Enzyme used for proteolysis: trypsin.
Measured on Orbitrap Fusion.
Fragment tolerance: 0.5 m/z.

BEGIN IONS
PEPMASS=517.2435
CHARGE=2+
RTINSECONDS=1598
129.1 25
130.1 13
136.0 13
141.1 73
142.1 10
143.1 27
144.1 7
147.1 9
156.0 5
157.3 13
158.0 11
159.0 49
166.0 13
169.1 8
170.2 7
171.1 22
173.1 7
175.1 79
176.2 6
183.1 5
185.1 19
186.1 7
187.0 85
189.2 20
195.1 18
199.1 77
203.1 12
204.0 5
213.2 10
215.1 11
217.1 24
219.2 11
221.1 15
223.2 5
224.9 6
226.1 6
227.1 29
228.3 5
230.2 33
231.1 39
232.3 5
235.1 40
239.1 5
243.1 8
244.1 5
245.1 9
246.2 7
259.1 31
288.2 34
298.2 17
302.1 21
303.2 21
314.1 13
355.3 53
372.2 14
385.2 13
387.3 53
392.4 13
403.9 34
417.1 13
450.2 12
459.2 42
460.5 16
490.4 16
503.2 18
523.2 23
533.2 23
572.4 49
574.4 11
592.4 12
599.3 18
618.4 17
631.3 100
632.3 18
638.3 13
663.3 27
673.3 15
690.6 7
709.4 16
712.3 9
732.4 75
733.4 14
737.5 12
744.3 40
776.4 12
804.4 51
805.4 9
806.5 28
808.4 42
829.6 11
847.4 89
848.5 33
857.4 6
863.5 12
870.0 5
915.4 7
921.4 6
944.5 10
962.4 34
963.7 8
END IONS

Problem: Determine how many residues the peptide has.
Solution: Peptide length = 9 residues.

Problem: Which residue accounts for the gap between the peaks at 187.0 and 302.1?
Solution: The spacing of 115.1 matches aspartate (D), whose residue mass is 115.0.

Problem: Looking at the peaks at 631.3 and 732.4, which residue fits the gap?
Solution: That is a gap of 101.1, so it matches threonine (T) (residue mass 101.0).

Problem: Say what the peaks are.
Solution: 175.1 y1 +R, 288.2 y2 +I, 387.3 y3 +V, 631.3 y5 +DE, 732.4 y6 +T, 847.4 y7 +D, 962.4 y8 +D, 187.0 b2 +AD, 302.1 b3 +D, 944.5 y8-H2O, 169.1 b2-H2O, 385.2 b4-H2O, 159.0 a2, 632.3 y5 iso1, 733.4 y6 iso1, 848.5 y7 iso1

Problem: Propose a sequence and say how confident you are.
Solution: ADDTDEVIR (prob. 99%)

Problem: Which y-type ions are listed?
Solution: y1, y2, y3, y5, y6, y7 and y8.

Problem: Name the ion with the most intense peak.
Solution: The signal at m/z 631.3 corresponds to y5, namely the last 5 residues (DEVIR), charge 1+.

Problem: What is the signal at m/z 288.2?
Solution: The signal at m/z 288.2 is annotated y2: the last 2 residues (IR), charge 1+.

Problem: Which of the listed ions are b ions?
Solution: b2 and b3.